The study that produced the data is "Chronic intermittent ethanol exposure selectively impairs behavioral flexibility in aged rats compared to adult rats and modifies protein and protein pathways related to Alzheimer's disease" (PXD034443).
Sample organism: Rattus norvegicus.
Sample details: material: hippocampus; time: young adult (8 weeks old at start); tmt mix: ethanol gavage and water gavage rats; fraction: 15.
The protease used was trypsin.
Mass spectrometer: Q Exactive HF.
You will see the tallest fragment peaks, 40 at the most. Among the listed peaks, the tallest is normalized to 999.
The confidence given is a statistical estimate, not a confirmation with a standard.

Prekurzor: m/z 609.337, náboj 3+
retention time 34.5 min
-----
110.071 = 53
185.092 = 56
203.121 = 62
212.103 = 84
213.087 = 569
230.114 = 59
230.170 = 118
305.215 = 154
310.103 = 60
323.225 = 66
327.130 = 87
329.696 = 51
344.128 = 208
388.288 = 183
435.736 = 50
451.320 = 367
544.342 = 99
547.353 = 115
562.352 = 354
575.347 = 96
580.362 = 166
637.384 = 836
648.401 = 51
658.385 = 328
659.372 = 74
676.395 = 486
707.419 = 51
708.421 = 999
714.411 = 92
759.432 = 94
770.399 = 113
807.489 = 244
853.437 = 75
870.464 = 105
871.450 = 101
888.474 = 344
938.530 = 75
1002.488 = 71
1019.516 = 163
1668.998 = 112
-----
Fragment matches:
451.32: y_1 +K[+304.2071]
580.36: y_2 +E
637.38: y_3 +G
708.42: y_4 +A
807.49: y_5 +V
938.53: y_6 +M
562.35: b_2 +EK[+304.2071]
676.40: b_3 +N
888.47: b_5 +PD
1019.52: b_6 +M
544.34: b_2-H2O
658.39: b_3-H2O
659.37: b_3-NH3
329.70: b_3-H2O++
870.46: b_5-H2O
871.45: b_5-NH3
435.74: b_5-H2O++
1002.49: b_6-NH3
648.40: a_3
185.09: int. PD-CO
212.10: int. NP
213.09: int. PD
327.13: int. NPD
344.13: int. PDM
547.35: int. K[+304.2071]N
759.43: int. K[+304.2071]NPD
305.22: cleaved tag
Peptide call: EK[+304.2071]NPDMVAGEK[+304.2071]
P(correct): 0.99
Chemical formula: C66[13C]14H134N16[15N]4O25S
Cleavages seen: 8 of 10
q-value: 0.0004
Protein match: Eukaryotic translation initiation factor 2 subunit 2 (Eif2s2, A6KI11)
Taxon: Rattus norvegicus
Observed mass: 1824.989 Da
Stretches of unproven order: E1-K2, P4-D5